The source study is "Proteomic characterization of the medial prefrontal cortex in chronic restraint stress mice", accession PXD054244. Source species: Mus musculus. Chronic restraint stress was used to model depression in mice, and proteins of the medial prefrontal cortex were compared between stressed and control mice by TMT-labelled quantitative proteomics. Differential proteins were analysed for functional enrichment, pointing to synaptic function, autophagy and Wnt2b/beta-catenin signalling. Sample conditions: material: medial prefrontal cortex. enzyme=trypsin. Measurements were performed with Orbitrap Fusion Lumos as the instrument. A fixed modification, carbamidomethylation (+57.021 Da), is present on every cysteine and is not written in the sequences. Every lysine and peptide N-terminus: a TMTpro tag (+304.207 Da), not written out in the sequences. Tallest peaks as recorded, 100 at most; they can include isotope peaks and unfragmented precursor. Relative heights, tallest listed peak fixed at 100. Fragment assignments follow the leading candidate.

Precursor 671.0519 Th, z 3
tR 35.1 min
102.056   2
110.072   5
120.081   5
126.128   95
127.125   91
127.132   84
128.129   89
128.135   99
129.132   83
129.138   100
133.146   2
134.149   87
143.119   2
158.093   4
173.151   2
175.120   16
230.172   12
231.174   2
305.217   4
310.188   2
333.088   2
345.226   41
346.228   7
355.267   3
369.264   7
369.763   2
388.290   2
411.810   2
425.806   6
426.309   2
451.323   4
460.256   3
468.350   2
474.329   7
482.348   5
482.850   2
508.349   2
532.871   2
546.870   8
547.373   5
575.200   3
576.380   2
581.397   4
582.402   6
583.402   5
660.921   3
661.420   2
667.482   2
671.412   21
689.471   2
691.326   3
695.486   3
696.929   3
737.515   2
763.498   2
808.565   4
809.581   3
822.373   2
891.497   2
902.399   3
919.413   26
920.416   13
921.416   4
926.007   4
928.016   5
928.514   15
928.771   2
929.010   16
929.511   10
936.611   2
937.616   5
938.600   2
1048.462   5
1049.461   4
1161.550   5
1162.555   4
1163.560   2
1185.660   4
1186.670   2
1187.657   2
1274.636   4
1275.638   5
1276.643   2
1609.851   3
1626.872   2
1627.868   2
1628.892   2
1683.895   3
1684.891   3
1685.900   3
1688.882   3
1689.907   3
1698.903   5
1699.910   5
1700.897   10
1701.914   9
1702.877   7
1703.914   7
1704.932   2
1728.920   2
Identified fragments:
- 175.12: y1
- 345.23: y3
- 460.26: y4
- 691.33: y6
- 822.37: y7
- 919.41: y8
- 1048.46: y9
- 1161.55: y10
- 1274.64: y11
- 737.52: b1
- 369.26: b1²⁺
- 425.81: b2²⁺
- 482.35: b3²⁺
- 546.87: b4²⁺
- 660.92: b6²⁺
- 158.09: y1-NH3
- 902.40: y8-NH3
- 333.09: internal CDG
- 575.20: internal PMACD
- 102.06: imm E
- 305.22: cleaved tag
- 126.13: reporter
- 127.13: reporter
- 127.13: reporter
- 128.13: reporter
- 128.14: reporter
- 129.13: reporter
- 129.14: reporter
- 133.15: reporter
- 134.15: reporter
- 346.23: y3 13C
- 369.76: b1²⁺ 13C
- 426.31: b2²⁺ 13C
- 482.85: b3²⁺ 13C
- 547.37: b4²⁺ 13C
- 661.42: b6²⁺ 13C
- 920.42: y8 13C
- 921.42: y8 13C2
- 1049.46: y9 13C
- 1162.56: y10 13C
- 1163.56: y10 13C2
- 1275.64: y11 13C
- 1276.64: y11 13C2
Match: KIIEPMACDGLR
P(correct): 0.99
Share of listed intensity explained: 79% | Observed mass: 2010.134 Da | Stretches of unproven order: A7-C8, G10-L11